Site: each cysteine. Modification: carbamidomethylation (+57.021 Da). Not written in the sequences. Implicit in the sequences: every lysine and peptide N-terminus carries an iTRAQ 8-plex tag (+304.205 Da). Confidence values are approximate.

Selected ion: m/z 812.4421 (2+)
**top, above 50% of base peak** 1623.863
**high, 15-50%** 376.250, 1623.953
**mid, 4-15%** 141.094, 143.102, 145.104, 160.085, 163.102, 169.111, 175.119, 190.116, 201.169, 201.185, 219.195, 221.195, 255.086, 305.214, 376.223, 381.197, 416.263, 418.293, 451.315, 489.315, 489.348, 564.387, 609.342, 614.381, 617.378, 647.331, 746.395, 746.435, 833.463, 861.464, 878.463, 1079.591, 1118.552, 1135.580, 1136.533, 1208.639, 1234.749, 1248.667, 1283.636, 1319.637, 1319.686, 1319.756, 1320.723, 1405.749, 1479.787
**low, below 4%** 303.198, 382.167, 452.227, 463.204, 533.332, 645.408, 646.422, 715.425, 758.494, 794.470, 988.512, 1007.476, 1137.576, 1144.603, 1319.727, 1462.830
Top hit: AIQESVFEQLR (secure)
Elemental formula: C65[13C]7H118N19[15N]O22; Theoretical neutral mass: 1622.8935 Da; Mass error: -14.7 ppm; Backbone bonds with an ion: 7 of 10; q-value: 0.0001; Species: Arachis hypogaea; Measured neutral mass: 1622.870 Da
What each peak is: 175.119 y1 | 305.214 tag ion | 376.250 b1 | 416.263 y3 | 746.435 b4 | 833.463 b5 | 878.463 y7 | 1079.591 b7 | 1118.552 y9-NH3 | 1135.580 y9 | 1208.639 b8 | 1248.667 y10 | 1319.686 b9-NH3

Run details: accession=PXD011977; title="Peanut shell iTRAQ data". Sample species: Arachis hypogaea. Recorded for this sample: run type: fraction series; material: shell; extract: high-pH reversed-phase peptide fraction; itraq channels: mixed treatment conditions. Enzymatic digestion was performed using trypsin. Instrument used: TripleTOF 5600.